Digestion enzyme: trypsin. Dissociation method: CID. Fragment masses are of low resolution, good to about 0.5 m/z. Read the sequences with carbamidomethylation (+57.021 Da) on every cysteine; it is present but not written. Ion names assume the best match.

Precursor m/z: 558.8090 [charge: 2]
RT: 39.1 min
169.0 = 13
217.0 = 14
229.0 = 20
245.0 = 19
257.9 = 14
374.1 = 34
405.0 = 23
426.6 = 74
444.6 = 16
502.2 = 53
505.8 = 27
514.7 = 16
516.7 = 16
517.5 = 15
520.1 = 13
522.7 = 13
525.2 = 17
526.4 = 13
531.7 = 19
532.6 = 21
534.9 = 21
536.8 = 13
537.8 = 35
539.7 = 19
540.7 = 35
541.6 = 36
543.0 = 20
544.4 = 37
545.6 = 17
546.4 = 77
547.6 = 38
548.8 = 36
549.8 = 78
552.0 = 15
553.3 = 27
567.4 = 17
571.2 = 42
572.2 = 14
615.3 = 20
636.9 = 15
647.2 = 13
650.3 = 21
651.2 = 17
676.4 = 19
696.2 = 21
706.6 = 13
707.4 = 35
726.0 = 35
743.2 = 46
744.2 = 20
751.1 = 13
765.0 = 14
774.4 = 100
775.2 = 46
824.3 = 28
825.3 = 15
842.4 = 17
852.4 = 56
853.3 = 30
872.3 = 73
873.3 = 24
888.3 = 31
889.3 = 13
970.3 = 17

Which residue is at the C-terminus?
Lysine (K).

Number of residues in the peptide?
The peptide has 9 residues.

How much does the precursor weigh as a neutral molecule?
1115.603 Da, from (m/z − 1.00728) × 2.

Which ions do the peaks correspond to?
m/z 615.3: y5
m/z 872.3: y7
m/z 245.0: b2
m/z 842.4: b7
m/z 970.3: b8
m/z 824.3: b7-H2O
m/z 217.0: a2
m/z 374.1: b3 or y3
m/z 502.2: y4 or b4
m/z 743.2: y6 or b6
m/z 549.8: p-H2O^2+
m/z 873.3: y7 13C

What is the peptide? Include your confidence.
{"LMEQLQVQK": "99%"}

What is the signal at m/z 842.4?
The ion b7 gives the peak at m/z 842.4; it corresponds to the first 7 residues (LMEQLQV), charge 1+.

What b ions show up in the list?
b2, b7 and b8.

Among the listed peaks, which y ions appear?
y5 and y7.